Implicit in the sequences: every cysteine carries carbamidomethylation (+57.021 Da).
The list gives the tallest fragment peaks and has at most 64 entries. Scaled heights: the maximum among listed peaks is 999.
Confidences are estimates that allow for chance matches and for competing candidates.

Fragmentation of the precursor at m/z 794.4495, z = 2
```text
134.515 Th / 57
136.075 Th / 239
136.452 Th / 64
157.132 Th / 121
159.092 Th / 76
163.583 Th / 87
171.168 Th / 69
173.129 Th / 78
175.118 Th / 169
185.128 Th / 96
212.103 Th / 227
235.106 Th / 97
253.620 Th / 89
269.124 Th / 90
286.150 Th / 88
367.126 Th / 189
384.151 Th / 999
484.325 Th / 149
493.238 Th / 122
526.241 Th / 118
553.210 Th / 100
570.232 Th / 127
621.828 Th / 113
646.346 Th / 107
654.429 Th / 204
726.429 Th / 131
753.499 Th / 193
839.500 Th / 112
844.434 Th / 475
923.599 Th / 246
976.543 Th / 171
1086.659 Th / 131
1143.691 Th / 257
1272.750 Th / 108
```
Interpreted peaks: y1 = 175.118 | y4 = 484.325 | y6 = 654.429 | y7 = 753.499 | y9 = 923.599 | y10 = 1086.659 | y11 = 1143.691 | y12 = 1272.750 | b2 = 185.128 | a2 = 157.132 | Imm-Y = 136.075
Top hit: ALMEGYGLVGLPLVR (confidence 0.99)
Modified residues: none
Formula: C73H122N18O19S
Theoretical neutral mass: 1586.8854 Da
Precursor mass error: -0.6 ppm
Intensity explained: 34%
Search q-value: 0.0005
Protein match: IQ motif and SEC7 domain-containing protein 3 (IQSEC3, Q9UPP2)
Protein positions: 369-383
Species: Homo sapiens
Precursor neutral mass: 1586.884 Da
Order not fixed by the main ion series: A1-L2, G7-L8, G10-L11, P12-V14

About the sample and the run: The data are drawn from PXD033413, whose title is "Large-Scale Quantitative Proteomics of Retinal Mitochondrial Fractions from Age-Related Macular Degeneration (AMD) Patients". The sample is from Homo sapiens. The sample: material: retinal pigment epithelium, organelle-enriched fraction; clinical group: early AMD (Minnesota Grading System stage 2). Digestion was done with trypsin. These spectra were measured on Orbitrap Fusion Lumos.